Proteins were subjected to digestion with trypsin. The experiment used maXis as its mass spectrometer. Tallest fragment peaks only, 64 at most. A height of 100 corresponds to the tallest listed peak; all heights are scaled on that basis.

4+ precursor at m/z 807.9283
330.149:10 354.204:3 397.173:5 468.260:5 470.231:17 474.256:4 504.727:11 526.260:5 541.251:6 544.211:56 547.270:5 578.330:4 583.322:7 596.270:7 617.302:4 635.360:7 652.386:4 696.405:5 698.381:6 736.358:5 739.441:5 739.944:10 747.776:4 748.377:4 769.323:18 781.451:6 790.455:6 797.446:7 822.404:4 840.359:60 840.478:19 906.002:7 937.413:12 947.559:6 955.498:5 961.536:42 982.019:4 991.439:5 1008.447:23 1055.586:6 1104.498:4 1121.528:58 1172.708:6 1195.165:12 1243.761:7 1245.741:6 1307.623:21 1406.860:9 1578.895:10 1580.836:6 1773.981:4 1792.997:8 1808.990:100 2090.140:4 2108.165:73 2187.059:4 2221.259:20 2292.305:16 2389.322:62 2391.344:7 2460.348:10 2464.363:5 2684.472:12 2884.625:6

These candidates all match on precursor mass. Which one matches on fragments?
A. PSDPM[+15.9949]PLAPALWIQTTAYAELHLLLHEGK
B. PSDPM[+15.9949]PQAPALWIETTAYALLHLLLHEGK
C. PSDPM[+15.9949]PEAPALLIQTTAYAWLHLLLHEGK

Answer: B
Totals of matched b and y ions: 5 for A, 24 for B and 5 for C.

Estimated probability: 0.90
Peak annotations: b4 = 397.17, internal-PALW = 468.26, y4 = 470.23, b5 = 544.21, internal-PQAPAL = 578.33, y5 = 583.32, y6 = 696.41, y13(2+) = 739.44, b7 = 769.32, y14-17(2+) = 781.45, b8 = 840.36, y15(2+) = 840.48, b9 = 937.41, y17(2+) = 961.54, b10 = 1008.45, b11-17 = 1104.50, b11 = 1121.53, y10 = 1172.71, y21(2+) = 1195.17, y11 = 1243.76, b12 = 1307.62, y14 = 1578.90, y16 = 1808.99, y18-18 = 2090.14, y18 = 2108.17, y19 = 2221.26, y20 = 2292.31, y21 = 2389.32, y22 = 2460.35